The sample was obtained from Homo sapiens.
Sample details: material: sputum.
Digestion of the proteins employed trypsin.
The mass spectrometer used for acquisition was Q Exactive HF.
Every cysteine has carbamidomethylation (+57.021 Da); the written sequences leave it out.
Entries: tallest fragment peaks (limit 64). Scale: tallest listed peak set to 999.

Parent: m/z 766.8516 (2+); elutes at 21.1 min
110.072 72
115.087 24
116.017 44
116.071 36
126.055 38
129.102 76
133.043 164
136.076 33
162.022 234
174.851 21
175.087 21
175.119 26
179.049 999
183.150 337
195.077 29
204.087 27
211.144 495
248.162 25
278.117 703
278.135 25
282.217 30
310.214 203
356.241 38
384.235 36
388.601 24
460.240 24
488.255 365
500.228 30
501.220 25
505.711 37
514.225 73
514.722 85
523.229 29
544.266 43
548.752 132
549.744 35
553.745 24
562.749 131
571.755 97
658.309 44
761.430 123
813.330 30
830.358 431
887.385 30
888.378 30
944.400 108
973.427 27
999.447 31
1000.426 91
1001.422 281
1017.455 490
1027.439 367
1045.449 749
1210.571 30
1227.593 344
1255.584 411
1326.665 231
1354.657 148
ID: RGGICNGDGGTPLVC
Estimated confidence: near certain, 99%
Calculated mass: 1531.6871 Da
Share of listed intensity explained: 81%
Bond coverage: 10 of 14
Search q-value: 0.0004
Source protein: Azurocidin (AZU1, P20160)
Residues: 193-207
Annotated peaks:
110.072 72 n/a
115.087 24 n/a
116.017 44 n/a
116.071 36 n/a
126.055 38 n/a
129.102 76 n/a
133.043 164 imm. C(cam)
136.076 33 n/a
162.022 234 n/a
174.851 21 n/a
175.087 21 n/a
175.119 26 n/a
179.049 999 y1
183.150 337 int PL-CO
195.077 29 n/a
204.087 27 n/a
211.144 495 int PL
248.162 25 n/a
278.117 703 y2
278.135 25 n/a
282.217 30 n/a
310.214 203 int PLV
356.241 38 a4
384.235 36 b4
388.601 24 n/a
460.240 24 n/a
488.255 365 y4
500.228 30 n/a
501.220 25 n/a
505.711 37 n/a
514.225 73 b11-H2O^2
514.722 85 b11-H2O^2 isotope
523.229 29 b11^2
544.266 43 b5
548.752 132 n/a
549.744 35 n/a
553.745 24 n/a
562.749 131 b12-H2O^2
571.755 97 b12^2
658.309 44 b6
761.430 123 n/a
813.330 30 b8-NH3
830.358 431 b8
887.385 30 b9
888.378 30 n/a
944.400 108 b10
973.427 27 n/a
999.447 31 n/a
1000.426 91 n/a
1001.422 281 n/a
1017.455 490 a11
1027.439 367 b11-H2O
1045.449 749 b11
1210.571 30 n/a
1227.593 344 a13
1255.584 411 b13
1326.665 231 a14
1354.657 148 b14